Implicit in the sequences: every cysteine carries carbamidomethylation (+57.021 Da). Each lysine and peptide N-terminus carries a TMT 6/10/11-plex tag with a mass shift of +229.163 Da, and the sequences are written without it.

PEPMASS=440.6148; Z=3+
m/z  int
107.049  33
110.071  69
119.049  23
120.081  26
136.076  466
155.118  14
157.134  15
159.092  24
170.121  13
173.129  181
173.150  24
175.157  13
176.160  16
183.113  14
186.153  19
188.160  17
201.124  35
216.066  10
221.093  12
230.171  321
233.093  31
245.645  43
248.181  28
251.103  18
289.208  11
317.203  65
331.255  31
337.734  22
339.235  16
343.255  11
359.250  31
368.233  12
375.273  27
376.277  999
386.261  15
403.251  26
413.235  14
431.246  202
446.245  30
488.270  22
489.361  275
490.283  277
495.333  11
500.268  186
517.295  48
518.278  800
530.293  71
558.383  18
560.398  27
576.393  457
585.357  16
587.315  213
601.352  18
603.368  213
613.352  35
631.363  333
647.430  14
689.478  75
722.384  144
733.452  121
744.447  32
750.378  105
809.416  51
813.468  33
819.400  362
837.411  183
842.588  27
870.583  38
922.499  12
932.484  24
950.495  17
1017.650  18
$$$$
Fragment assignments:
376.28,y1 +K
489.36,y2 +I
576.39,y3 +S
689.48,y4 +I
317.20,b1 +S
431.25,b2 +N
518.28,b3 +S
631.36,b4 +L
744.45,b5 +I
359.25,y1-17
558.38,y3-18
413.24,b2-18
500.27,b3-18
613.35,b4-18
813.47,b6-18
289.21,a1
403.25,a2
490.28,a3
603.37,a4
173.13,int(SL-28)
183.11,int(SL-18)
201.12,int(SL)
230.17,whole tag
Possible peptides: {"SNSLISIK": "99%"}
Mass error: -0.0 ppm | Bonds covered: 7 of 7 | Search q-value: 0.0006 | Protein match: U5 small nuclear ribonucleoprotein 200 kDa helicase (SNRNP200, O75643) | Residues: 2073-2080 | Species: Homo sapiens | Order not shown by the fragments: none

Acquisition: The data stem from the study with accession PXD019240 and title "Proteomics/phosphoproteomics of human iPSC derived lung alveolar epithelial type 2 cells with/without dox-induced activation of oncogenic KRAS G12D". The sample was sourced from Homo sapiens. The sample: strain: iPSC line with NKX2-1 GFP and SFTPC tdTomato reporters; material: iPSC-derived alveolar epithelial type 2 cells; genotype: doxycycline-inducible KRAS G12D in AAVS1; extract: whole proteome; tmt mix: doxycycline vs vehicle. The protease used was trypsin. Instrument of acquisition: Q Exactive HF-X. Charge deconvolution was applied to those fragments whose charge was readable.